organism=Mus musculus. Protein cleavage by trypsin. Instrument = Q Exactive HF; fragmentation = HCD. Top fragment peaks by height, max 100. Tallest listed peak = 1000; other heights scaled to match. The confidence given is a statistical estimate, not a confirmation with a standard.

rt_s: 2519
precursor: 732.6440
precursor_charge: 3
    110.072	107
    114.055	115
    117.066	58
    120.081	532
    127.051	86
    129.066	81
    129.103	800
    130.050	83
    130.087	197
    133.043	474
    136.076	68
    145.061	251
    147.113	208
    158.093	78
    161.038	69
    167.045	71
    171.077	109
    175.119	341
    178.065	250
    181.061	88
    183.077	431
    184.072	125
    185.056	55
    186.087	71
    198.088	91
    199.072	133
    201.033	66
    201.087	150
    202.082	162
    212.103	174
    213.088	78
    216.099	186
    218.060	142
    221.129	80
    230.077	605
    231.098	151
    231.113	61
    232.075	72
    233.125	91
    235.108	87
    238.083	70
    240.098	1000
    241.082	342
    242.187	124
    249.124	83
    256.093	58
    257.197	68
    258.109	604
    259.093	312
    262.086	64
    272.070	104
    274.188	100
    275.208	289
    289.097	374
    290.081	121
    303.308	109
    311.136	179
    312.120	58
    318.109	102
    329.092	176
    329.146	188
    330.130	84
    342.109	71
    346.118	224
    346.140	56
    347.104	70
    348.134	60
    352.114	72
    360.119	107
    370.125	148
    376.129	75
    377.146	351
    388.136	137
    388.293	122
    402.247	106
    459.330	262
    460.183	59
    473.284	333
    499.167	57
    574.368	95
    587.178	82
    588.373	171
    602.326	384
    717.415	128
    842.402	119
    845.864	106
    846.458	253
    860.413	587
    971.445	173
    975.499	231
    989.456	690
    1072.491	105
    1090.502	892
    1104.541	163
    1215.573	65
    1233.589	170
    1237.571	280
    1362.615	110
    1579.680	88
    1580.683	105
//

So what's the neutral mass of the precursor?
(m/z − 1.00728) × 3 = 2194.910 Da.

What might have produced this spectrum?
[+42.0106]-ASGAC[+57.0215]QGC[+57.0215]EEEEEEEALKK
Confidence: 0.99
Runners-up: none

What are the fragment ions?
147.113 -> y1; 275.208 -> y2; 388.293 -> y3; 459.330 -> y4; 588.373 -> y5; 717.415 -> y6; 846.458 -> y7; 975.499 -> y8; 1104.541 -> y9; 1233.589 -> y10; 1579.680 -> y13; 114.055 -> b1; 201.087 -> b2; 258.109 -> b3; 329.146 -> b4; 129.103 -> y1-H2O; 130.087 -> y1-NH3; 257.197 -> y2-H2O; 1215.573 -> y10-H2O; 845.864 -> y14-NH3++; 183.077 -> b2-H2O; 240.098 -> b3-H2O; 311.136 -> b4-H2O; 198.088 -> internal-SGA-H2O; 216.099 -> internal-SGA; 289.097 -> internal-GAC[+57.0215]; 312.120 -> internal-EEA-H2O; 329.092 -> internal-GC[+57.0215]E-H2O; 330.130 -> internal-EEA; 346.118 -> internal-C[+57.0215]QG; 347.104 -> internal-GC[+57.0215]E; 370.125 -> internal-EEE-H2O; 376.129 -> internal-SGAC[+57.0215]; 388.136 -> internal-EEE; 133.043 -> C(cam) immonium; 1580.683 -> y13 isotope

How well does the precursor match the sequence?
m/z (calc) = 732.6404; error = +4.9 ppm.